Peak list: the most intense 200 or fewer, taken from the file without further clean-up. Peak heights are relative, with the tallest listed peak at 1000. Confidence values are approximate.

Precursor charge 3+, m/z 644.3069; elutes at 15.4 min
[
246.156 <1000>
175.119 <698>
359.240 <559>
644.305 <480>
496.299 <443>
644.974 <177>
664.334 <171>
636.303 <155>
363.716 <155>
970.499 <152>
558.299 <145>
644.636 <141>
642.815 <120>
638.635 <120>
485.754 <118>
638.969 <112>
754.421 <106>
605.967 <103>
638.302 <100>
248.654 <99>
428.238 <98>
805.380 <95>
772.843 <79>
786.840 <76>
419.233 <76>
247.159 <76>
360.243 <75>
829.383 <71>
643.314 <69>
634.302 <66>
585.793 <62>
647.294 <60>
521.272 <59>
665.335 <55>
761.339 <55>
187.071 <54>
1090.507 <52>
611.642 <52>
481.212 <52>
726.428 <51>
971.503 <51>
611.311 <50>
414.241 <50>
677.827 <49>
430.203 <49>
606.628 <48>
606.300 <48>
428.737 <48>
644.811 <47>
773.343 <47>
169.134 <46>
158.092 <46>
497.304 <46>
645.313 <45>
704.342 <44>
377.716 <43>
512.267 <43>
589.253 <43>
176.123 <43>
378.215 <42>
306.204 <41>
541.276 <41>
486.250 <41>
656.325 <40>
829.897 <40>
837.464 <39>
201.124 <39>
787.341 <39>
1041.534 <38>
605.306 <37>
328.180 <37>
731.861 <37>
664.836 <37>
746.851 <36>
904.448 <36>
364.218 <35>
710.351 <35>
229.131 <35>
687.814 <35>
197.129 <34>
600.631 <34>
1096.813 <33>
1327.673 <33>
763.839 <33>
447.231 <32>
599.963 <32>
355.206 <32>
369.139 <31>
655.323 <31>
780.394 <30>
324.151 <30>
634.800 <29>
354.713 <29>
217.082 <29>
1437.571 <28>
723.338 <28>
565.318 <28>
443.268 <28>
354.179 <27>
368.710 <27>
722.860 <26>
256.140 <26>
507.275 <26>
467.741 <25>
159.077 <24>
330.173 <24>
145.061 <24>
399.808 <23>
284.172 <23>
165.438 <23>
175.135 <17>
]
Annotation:
mz,ion
175.119,y1+
246.156,y2+
359.240,y3+
496.299,y4+
248.654,y4++
647.294,y5+
324.151,y5++
761.339,y6+
481.212,y8++
589.253,y10++
605.967,y16+++
430.203,b4+
558.299,b5+
328.180,b6++
754.421,b7+
377.716,b7++
428.238,b8++
970.499,b9+
485.754,b9++
1041.534,b10+
521.272,b10++
585.793,b11++
786.840,b14++
158.092,y1-NH3+
229.131,y2-NH3+
541.276,b5-NH3+
368.710,b7-H2O++
837.464,b8-H2O+
419.233,b8-H2O++
512.267,b10-H2O++
634.302,b12-NH3++
145.061,a2+
726.428,a7+
638.302,precursor-H2O+++
644.305,precursor+++
159.077,int. GT
169.134,int. PV-CO
187.071,int. DA
197.129,int. PV
201.124,int. VT
217.082,int. TD
176.123,y1+ M+1
247.159,y2+ M+1
360.243,y3+ M+1
378.215,b7++ M+1
428.737,b8++ M+1
497.304,y4+ M+1
606.300,y16+++ M+1
634.800,b12-NH3++ M+1
638.635,precursor-H2O+++ M+1
638.969,precursor-H2O+++ M+2
644.636,precursor+++ M+1
644.974,precursor+++ M+2
645.313,precursor+++ M+3
787.341,b14++ M+1
971.503,b9+ M+1
Candidates:
  DGTRKPVTDAENC[Trioxidation]HLAR (90%)
Mods: trioxidation on C13
Calculated mass: 1929.8963 Da
Order taken from the database: G2-R4

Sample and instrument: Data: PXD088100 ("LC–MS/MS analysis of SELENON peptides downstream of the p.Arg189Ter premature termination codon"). The biological source of the sample is Homo sapiens. Experimental condition: strain: HEK293; material: cultured cells; genotype: expressing wild-type SELENON (FLAG-tagged); treatment: sodium selenite; dose: 1 µM; extract: FLAG immunoprecipitation, gel-separated. Proteins were digested with trypsin. Instrument = Q Exactive; fragmentation = HCD.